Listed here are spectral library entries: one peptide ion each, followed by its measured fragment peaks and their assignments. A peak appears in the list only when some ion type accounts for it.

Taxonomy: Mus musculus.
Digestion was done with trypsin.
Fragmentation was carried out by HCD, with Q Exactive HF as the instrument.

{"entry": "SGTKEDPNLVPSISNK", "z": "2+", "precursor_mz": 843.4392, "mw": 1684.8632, "peakList": [[129.102, 60, "y1-H2O+"], [130.086, 6, "y1-NH3+"], [147.113, 11, "y1+"], [167.081, 5, "internal PS-H2O"], [185.092, 5, "internal PS"], [212.102, 4, "internal PN"], [212.139, 8, "internal TK-H2O"], [230.150, 8, "internal TK"], [244.129, 5, "y2-NH3+"], [261.156, 13, "y2+"], [280.166, 6, "internal PSI-H2O"], [298.177, 4, "internal PSI"], [325.187, 10, "internal PNL"], [348.188, 29, "y3+"], [356.193, 7, "b4-H2O+"], [385.207, 4, "internal PSIS"], [424.253, 6, "internal PNLV"], [461.272, 7, "y4+"], [485.235, 9, "b5-H2O+"], [503.246, 15, "b5+"], [600.263, 4, "b6-H2O+"], [618.272, 31, "b6+"], [627.346, 6, "y6-H2O+"], [628.334, 12, "y6-NH3+"], [645.356, 100, "y6+"], [744.431, 12, "y7+"], [829.365, 4, "b8+"], [942.452, 7, "b9+"], [1024.495, 4, "b10-NH3+"], [1041.519, 19, "b10+"], [1068.608, 20, "y10+"], [1183.629, 4, "y11+"]]}
Match confidence: near certain, 99%

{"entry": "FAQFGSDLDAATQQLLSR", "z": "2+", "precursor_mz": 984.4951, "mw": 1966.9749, "peakList": [[120.081, 100, "F immonium"], [175.119, 26, "y1+"], [191.118, 48, "a2+"], [199.180, 6, "internal LL-CO"], [200.103, 18, "internal AQ"], [201.123, 10, "internal LS"], [205.097, 7, "internal FG"], [219.113, 48, "b2+"], [227.176, 5, "internal LL"], [248.139, 16, "internal QF-CO"], [262.151, 43, "y2+"], [276.134, 15, "internal QF"], [319.177, 6, "a3+"], [333.156, 6, "internal QFG"], [347.171, 77, "b3+"], [375.235, 32, "y3+"], [407.154, 9, "internal FGSD"], [466.243, 6, "a4+"], [488.320, 21, "y4+"], [494.236, 8, "b4+"], [616.377, 18, "y5+"], [744.436, 21, "y6+"], [845.484, 44, "y7+"], [866.439, 11, "y16-H2O++"], [916.522, 39, "y8+"], [987.558, 62, "y9+"], [1102.584, 47, "y10+"], [1215.670, 26, "y11+"], [1330.695, 17, "y12+"], [1417.731, 16, "y13+"], [1474.750, 41, "y14+"], [1621.824, 25, "y15+"]]}
Match confidence: near certain, 99%

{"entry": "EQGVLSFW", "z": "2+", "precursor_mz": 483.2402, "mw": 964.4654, "peakList": [[120.081, 100, "F immonium"], [159.092, 43, "W immonium"], [187.087, 8, "y1-H2O+"], [205.097, 62, "y1+"], [240.098, 18, "b2-H2O+"], [258.107, 7, "b2+"], [285.156, 10, "internal QGV"], [297.119, 24, "b3-H2O+"], [315.128, 9, "b3+"], [352.165, 14, "y2+"], [396.188, 12, "b4-H2O+"], [414.201, 3, "b4+"]]}
Match confidence: near certain, 98%

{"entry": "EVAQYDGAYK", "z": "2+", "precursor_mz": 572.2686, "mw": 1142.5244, "peakList": [[129.066, 4, "internal GA"], [129.102, 26, "y1-H2O+"], [130.086, 14, "y1-NH3+"], [136.076, 22, "Y immonium"], [147.113, 21, "y1+"], [200.103, 25, "internal AQ"], [201.123, 100, "a2+"], [211.107, 14, "b2-H2O+"], [229.118, 18, "b2+"], [244.092, 8, "internal DGA"], [279.095, 3, "internal YD"], [282.146, 12, "b3-H2O+"], [292.129, 4, "internal QY"], [292.164, 4, "y2-H2O+"], [299.171, 9, "internal VAQ"], [310.176, 27, "y2+"], [336.119, 6, "internal YDG"], [381.213, 6, "y3+"], [407.155, 8, "internal QYD"], [413.691, 4, "y7-H2O++"], [438.234, 28, "y4+"], [553.262, 17, "y5+"], [716.325, 39, "y6+"], [826.372, 4, "y7-H2O+"], [827.358, 19, "y7-NH3+"], [844.383, 7, "y7+"], [915.418, 23, "y8+"]]}
Match confidence: near certain, 99%